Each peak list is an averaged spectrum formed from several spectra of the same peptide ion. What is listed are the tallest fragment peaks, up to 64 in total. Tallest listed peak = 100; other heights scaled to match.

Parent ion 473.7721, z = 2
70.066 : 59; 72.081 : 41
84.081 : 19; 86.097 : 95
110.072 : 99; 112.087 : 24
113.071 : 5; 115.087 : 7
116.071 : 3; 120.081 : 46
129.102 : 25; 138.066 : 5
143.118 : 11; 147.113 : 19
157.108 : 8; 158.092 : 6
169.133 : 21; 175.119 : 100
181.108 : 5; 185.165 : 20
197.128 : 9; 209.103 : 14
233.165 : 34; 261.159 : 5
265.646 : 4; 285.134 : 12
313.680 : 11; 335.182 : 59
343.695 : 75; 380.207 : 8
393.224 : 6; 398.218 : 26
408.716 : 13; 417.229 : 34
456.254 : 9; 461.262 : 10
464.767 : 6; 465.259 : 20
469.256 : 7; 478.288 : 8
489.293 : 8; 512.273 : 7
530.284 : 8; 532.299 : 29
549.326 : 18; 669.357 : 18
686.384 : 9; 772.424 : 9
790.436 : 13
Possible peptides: {"LFHAFRR": "very strong"}
Share of listed intensity explained: 73% | Bonds covered: 5 of 6 | From protein: Citrate synthase (gltA, P0ABH7) | Residues: 121-127
Identified fragments:
| m/z | ion |
|---|---|
| 86.097 | imm(L/I) |
| 110.072 | imm(H) |
| 112.087 | imm(R-NH3) |
| 120.081 | imm(F) |
| 157.108 | y1-H2O |
| 158.092 | y1-NH3 |
| 175.119 | y1 |
| 181.108 | int. HA-CO |
| 209.103 | int. HA |
| 233.165 | a2 |
| 261.159 | b2 |
| 285.134 | int. FH |
| 335.182 | y5-NH3^2 |
| 343.695 | y5^2 |
| 380.207 | b3-H2O |
| 398.218 | b3 |
| 408.716 | y6-NH3^2 |
| 417.229 | y6^2 |
| 461.262 | y3-NH3 |
| 464.767 | parent-H2O^2 |
| 465.259 | parent-NH3^2 |
| 469.256 | b4 |
| 478.288 | y3 |
| 512.273 | int. HAFR |
| 532.299 | y4-NH3 |
| 549.326 | y4 |
| 669.357 | y5-NH3 |
| 686.384 | y5 |
| 772.424 | b6 |

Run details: Organism: Escherichia coli. Ion dissociation was performed by HCD.